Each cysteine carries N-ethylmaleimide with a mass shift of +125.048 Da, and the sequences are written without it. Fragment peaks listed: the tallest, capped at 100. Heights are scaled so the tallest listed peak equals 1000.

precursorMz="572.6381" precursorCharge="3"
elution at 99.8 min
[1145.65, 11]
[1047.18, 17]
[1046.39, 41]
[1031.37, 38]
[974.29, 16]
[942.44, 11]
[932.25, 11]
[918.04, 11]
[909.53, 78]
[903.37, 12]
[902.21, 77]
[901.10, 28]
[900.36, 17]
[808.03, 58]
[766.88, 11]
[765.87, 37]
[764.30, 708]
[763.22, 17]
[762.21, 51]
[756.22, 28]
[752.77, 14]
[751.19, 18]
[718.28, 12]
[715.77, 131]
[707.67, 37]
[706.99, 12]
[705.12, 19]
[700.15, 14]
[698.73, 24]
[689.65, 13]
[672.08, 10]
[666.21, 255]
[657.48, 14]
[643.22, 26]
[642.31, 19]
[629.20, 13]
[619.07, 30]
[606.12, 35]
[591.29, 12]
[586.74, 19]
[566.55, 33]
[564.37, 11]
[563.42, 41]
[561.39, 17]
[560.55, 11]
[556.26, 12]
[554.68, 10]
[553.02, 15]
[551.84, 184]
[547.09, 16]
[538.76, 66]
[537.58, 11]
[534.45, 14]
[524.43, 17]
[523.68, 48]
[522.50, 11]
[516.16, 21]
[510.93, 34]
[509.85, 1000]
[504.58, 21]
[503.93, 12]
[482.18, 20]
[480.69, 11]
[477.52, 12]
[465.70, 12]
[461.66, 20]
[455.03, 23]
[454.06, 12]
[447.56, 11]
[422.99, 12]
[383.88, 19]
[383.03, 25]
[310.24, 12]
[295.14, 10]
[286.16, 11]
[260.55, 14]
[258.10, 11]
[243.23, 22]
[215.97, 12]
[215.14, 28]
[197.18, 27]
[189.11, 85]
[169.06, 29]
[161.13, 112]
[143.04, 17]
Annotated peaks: 161.13 a2+, 189.11 b2+, 455.03 y8++, 509.85 y13+++, 523.68 y9++, 566.55 precursor-H2O+++, 606.12 y5+, 666.21 y11++, 715.77 y12++, 762.21 y7+, 763.22 y7+ isotope, 764.30 y13++, 808.03 y14++, 909.53 y8+, 1046.39 y9+
Matches:
#1 TSPVWVHFGVGNIFR | 99%
Chemical formula: C82H118N22O19
Share of listed intensity explained: 64%
Bonds covered: 8 of 14

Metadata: Digestion: trypsin. Instrument = Orbitrap Fusion Lumos; fragmentation = HCD. Fragments were measured at unit resolution, so match them within 0.5 m/z.